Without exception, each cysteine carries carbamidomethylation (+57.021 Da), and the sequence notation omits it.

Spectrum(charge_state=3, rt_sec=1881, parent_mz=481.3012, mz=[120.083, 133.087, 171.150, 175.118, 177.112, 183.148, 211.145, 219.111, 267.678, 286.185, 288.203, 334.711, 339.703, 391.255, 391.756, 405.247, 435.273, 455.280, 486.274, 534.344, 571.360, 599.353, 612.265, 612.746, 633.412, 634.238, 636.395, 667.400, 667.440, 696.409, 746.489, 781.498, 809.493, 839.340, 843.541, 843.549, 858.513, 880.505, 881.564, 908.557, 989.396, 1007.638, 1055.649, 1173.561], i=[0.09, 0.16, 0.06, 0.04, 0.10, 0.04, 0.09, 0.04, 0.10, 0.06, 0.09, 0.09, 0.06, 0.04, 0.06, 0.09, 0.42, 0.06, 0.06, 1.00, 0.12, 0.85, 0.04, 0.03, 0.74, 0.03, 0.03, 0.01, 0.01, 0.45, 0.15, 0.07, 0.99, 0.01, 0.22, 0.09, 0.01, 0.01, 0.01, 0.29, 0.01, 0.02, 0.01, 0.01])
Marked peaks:
| m/z | ion |
|---|---|
| 175.12 | y1 |
| 288.20 | y2 |
| 435.27 | y3 |
| 534.34 | y4 |
| 267.68 | y4(2+) |
| 633.41 | y5 |
| 746.49 | y6 |
| 843.55 | y7 |
| 486.27 | b4 |
| 599.35 | b5 |
| 696.41 | b6 |
| 809.49 | b7 |
| 405.25 | b7(2+) |
| 908.56 | b8 |
| 1007.64 | b9 |
| 339.70 | b6-18(2+) |
| 571.36 | a5 |
| 781.50 | a7 |
| 183.15 | internal LP-28 |
| 211.15 | internal LP |
| 120.08 | immonium F |
Candidates:
- LRESLPLVVFLR [99%]
Elemental formula: C68H116N18O16
Monoisotopic mass: 1440.8817 Da
Error: +0.1 ppm
Matched intensity: 84%
Bond coverage: 8 of 11
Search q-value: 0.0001
Measured neutral mass: 1440.882 Da
Order taken from the database: L1-S4

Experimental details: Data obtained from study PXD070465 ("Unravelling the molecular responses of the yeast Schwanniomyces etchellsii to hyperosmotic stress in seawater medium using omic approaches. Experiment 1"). Peptides were generated by digestion with trypsin. Data were collected on TripleTOF 6600+.